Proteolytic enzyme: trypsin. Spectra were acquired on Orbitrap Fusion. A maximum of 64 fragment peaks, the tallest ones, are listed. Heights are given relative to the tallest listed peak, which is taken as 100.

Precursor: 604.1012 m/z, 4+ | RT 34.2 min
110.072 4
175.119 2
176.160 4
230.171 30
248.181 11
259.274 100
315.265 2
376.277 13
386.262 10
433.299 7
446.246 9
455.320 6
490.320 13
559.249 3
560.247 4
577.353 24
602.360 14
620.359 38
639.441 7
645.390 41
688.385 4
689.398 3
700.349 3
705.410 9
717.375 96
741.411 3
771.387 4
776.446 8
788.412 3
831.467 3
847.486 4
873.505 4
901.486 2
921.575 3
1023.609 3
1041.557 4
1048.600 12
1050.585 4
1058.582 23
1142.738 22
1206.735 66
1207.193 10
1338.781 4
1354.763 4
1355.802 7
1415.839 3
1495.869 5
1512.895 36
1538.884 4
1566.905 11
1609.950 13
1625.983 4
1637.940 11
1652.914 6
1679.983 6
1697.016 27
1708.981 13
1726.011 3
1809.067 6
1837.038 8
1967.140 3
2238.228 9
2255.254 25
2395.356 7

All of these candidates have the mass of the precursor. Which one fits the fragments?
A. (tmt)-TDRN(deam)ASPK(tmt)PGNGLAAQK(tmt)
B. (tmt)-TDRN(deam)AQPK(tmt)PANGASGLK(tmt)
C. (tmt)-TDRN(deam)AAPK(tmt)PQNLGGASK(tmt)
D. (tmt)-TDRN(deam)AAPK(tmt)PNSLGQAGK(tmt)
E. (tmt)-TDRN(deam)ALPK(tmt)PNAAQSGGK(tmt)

Option: E; peptide: (tmt)-TDRN(deam)ALPK(tmt)PNAAQSGGK(tmt).

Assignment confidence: 95%
Ion assignments:
- b4, 717.375
- y11, 1512.895
- intact tag, 230.171
- y13, 1697.016
- y4, 577.353
- y9, 1058.582
- a11, 1609.950
- y1, 376.277
- y3, 490.320
- b12, 1708.981
- b11, 1637.940
- b10, 1566.905
- prec^2, 1207.193
- b2, 446.246
- y5, 705.410
- b13, 1837.038
- y6, 776.446
- int. ALPK(tmt), 639.441
- b8, 1355.802
- y2, 433.299
- y13-NH3, 1679.983
- int. PK(tmt), 455.320
- y11-NH3, 1495.869
- y12, 1625.983
- y5-NH3, 688.385
- b5-NH3, 771.387
- y7, 847.486
- y9-NH3, 1041.557
- b8-NH3, 1338.781
- y10, 1415.839
- b4-NH3, 700.349
- b5, 788.412